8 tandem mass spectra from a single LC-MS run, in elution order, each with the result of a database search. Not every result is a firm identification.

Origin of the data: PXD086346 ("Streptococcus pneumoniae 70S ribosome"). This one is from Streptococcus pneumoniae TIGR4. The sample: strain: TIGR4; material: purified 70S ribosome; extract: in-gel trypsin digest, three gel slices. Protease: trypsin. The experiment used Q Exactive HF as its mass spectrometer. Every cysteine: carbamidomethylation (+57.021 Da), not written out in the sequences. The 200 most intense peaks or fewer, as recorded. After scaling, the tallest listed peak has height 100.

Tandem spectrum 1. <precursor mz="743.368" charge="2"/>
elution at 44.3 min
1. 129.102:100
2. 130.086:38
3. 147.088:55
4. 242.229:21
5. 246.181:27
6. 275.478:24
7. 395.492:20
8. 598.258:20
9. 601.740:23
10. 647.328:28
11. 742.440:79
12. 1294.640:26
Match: KSEAM[Oxidation]YLAENSVK [60%]
Peak identities: 246.181 = y2; 647.328 = y6; 129.102 = y1-H2O; 130.086 = y1-NH3

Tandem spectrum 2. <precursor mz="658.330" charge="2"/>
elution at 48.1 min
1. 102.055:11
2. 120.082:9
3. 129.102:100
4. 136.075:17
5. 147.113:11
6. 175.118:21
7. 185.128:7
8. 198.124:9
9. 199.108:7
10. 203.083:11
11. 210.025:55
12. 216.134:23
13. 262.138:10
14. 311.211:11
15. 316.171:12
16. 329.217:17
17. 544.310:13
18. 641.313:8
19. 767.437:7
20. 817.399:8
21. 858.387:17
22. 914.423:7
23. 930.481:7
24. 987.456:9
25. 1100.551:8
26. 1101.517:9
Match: SKLEGASAFYDK [90%]
Peak identities: 147.113 = y1; 262.138 = y2; 858.387 = y8; 987.456 = y9; 216.134 = b2; 329.217 = b3; 129.102 = y1-H2O; 198.124 = b2-H2O; 199.108 = b2-NH3; 311.211 = b3-H2O; 102.055 = immonium E; 120.082 = immonium F; 136.075 = immonium Y

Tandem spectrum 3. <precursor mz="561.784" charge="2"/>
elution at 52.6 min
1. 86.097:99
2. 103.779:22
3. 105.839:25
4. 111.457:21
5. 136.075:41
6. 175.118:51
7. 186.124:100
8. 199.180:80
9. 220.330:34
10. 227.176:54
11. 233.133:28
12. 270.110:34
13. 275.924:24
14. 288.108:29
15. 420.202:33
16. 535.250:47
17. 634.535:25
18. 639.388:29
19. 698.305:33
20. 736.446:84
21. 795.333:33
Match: ILTPYDMNR [99%]
Peak identities: 175.118 = y1; 420.202 = y3; 698.305 = y5; 795.333 = y6; 227.176 = b2; 199.180 = a2; 86.097 = immonium L/I; 136.075 = immonium Y

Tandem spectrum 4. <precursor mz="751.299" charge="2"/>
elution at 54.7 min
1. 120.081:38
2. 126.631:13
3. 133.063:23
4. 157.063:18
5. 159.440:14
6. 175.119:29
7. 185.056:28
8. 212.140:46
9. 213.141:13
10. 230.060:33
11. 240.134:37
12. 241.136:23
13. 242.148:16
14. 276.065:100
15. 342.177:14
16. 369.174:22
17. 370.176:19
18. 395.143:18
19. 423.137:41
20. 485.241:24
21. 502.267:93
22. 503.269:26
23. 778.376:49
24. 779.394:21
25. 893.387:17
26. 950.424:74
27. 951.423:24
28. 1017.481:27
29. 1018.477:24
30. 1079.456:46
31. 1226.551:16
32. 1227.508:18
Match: CDFEGDFEPTER [99%]
Peak identities: 175.119 = y1; 502.267 = y4; 778.376 = y6; 893.387 = y7; 950.424 = y8; 1079.456 = y9; 1226.551 = y10; 276.065 = b2; 423.137 = b3; 485.241 = y4-NH3; 395.143 = a3; 120.081 = immonium F; 503.269 = y4 13C; 951.423 = y8 13C

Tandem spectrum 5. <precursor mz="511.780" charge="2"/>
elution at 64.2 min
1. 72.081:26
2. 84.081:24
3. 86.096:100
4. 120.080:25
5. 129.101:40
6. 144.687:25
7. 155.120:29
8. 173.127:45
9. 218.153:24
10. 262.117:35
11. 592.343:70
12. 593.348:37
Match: ETSIFNLAK [90%]
Peak identities: 218.153 = y2; 592.343 = y5; 129.101 = y1-H2O; 262.117 = internal FN; 84.081 = immonium K-NH3; 86.096 = immonium L/I; 120.080 = immonium F; 593.348 = y5 13C

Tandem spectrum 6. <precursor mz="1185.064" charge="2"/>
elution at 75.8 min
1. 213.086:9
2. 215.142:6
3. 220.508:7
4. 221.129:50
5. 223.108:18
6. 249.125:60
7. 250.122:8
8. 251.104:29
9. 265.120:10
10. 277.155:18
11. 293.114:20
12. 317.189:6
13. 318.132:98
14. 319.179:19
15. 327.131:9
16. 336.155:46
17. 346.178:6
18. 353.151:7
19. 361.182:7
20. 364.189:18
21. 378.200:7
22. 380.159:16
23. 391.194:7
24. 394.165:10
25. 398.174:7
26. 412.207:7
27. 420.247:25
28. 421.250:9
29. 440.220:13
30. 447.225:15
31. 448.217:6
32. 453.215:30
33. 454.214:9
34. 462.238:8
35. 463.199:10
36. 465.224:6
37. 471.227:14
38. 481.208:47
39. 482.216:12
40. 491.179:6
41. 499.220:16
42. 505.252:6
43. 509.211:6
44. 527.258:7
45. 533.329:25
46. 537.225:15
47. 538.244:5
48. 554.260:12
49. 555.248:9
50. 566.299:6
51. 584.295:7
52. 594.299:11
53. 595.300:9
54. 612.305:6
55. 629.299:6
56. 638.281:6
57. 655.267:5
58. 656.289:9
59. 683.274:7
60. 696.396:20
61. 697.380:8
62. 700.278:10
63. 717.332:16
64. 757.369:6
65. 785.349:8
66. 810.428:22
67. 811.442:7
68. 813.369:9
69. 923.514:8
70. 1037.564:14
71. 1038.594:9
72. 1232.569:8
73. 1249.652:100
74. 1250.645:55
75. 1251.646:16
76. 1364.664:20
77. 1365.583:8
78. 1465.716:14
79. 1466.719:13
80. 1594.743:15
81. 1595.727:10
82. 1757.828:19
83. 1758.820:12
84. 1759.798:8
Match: TFSYIYETDPDNLNYLTTAK [99%]
Peak identities: 420.247 = y4; 533.329 = y5; 696.396 = y6; 810.428 = y7; 923.514 = y8; 1037.564 = y9; 1249.652 = y11; 1364.664 = y12; 1465.716 = y13; 1594.743 = y14; 1757.828 = y15; 249.125 = b2; 336.155 = b3; 499.220 = b4; 612.305 = b5; 481.208 = b4-H2O; 594.299 = b5-H2O; 757.369 = b6-H2O; 221.129 = a2; 471.227 = a4; 213.086 = internal DP; 223.108 = internal SY-CO; 251.104 = internal SY; 265.120 = internal YE-CO; 277.155 = internal YI; 293.114 = internal YE; 327.131 = internal PDN; 346.178 = internal SYI-H2O; 364.189 = internal SYI; 378.200 = internal YLT; 380.159 = internal FSY-H2O; 398.174 = internal FSY; 440.220 = internal YIY; 554.260 = internal PDNLN; 421.250 = y4 13C; 482.216 = b4-H2O 13C; 1466.719 = y13 13C; 1758.820 = y15 13C

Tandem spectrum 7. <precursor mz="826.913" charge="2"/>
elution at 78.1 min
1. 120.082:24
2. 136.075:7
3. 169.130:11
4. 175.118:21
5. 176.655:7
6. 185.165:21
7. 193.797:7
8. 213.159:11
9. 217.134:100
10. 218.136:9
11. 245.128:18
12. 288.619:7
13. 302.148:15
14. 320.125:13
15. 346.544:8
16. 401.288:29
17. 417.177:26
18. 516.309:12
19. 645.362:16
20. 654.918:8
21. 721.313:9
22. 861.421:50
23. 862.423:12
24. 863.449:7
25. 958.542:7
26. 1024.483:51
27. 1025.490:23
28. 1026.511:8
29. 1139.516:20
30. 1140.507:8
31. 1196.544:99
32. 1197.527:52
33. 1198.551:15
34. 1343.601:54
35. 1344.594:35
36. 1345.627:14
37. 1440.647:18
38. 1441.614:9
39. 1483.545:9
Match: VLPFGDYSEEDILR [99%]
Peak identities: 175.118 = y1; 401.288 = y3; 516.309 = y4; 645.362 = y5; 861.421 = y7; 1024.483 = y8; 1139.516 = y9; 1196.544 = y10; 1343.601 = y11; 1440.647 = y12; 213.159 = b2; 185.165 = a2; 217.134 = internal PF-CO; 245.128 = internal PF; 302.148 = internal PFG; 320.125 = internal FGD; 417.177 = internal PFGD; 120.082 = immonium F; 136.075 = immonium Y; 218.136 = internal PF-CO 13C; 862.423 = y7 13C; 1025.490 = y8 13C; 1344.594 = y11 13C

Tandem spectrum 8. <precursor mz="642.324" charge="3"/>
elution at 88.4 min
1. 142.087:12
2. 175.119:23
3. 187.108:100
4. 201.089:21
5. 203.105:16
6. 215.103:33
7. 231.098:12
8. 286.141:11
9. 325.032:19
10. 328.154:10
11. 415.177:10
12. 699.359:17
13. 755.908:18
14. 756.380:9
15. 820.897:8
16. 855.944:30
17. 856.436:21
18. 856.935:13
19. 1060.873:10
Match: DVAEILEQMEHAEVRR [90%]
Peak identities: 175.119 = y1; 699.359 = y11(2+); 755.908 = y12(2+); 855.944 = y14(2+); 215.103 = b2; 286.141 = b3; 415.177 = b4; 187.108 = a2; 201.089 = internal AE